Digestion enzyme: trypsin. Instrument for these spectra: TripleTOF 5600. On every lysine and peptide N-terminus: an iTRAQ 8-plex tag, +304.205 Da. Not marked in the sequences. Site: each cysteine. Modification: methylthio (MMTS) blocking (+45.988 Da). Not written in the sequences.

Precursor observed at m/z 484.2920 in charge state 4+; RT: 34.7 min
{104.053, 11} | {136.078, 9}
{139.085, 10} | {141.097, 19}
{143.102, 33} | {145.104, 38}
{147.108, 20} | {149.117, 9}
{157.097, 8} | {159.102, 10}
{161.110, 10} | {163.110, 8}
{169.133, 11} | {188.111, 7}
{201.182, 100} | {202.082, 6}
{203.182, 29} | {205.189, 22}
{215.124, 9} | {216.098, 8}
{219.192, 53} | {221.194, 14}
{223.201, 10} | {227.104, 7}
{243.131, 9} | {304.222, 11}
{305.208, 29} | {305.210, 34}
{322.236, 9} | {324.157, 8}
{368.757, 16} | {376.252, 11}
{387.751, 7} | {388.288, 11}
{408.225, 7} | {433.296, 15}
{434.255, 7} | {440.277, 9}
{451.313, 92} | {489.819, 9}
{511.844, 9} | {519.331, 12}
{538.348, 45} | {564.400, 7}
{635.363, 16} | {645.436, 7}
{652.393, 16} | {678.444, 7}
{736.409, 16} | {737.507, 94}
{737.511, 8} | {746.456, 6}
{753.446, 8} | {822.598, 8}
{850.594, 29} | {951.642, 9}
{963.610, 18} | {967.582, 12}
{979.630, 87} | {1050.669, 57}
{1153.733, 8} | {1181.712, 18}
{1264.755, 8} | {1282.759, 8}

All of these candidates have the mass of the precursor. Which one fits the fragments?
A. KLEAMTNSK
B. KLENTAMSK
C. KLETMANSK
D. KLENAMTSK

A. How many b and y ions match? 10 for A, 5 for B, 7 for C and 5 for D.

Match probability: 0.99
Peak identities:
104.05 Imm-M
305.21 cleaved tag
451.31 y1
538.35 y2
635.36 y3-NH3
652.39 y3
736.41 y4-NH3
737.51 b1
753.45 y4
822.60 a2
850.59 b2
951.64 a3
979.63 b3
1050.67 b4
1181.71 b5
1264.76 b6-H2O
1282.76 b6